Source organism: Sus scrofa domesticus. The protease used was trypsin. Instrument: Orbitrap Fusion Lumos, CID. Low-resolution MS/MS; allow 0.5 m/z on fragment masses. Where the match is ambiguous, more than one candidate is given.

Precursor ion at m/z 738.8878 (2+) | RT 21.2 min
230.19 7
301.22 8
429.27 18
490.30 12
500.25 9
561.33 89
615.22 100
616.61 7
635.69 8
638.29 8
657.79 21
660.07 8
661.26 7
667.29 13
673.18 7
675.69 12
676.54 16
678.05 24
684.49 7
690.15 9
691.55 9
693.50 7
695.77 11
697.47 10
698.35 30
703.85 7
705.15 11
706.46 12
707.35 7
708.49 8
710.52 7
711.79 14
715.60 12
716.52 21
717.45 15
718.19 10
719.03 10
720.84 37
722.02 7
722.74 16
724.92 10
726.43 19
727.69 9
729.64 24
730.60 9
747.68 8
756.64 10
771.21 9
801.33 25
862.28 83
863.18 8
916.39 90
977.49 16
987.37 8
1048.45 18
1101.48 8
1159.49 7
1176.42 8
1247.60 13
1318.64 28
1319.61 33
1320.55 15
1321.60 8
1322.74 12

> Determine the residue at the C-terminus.
It is lysine (K).

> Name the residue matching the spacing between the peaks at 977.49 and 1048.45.
Difference 70.96, in line with alanine (A) (residue mass 71.04).

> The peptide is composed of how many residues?
It contains 11 residues.

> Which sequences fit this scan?
1) [+229.1629]-AQADGEDAGGK[+229.1629] - 99%

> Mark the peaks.
301.22,b1+
429.27,b2+
490.30,y3+
500.25,b3+
561.33,y4+
615.22,b4+
801.33,b6+
862.28,y7+
863.18,y7+ isotope
916.39,b7+
977.49,y8+
987.37,b8+
1048.45,y9+
1101.48,b10+
1159.49,y10-NH3+
1176.42,y10+

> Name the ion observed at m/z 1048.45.
m/z 1048.45, ion y9+, the last 9 residues (ADGEDAGGK), charge 1+.

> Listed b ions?
b1, b2, b3, b4, b6, b7, b8 and b10.

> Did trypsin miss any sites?
No.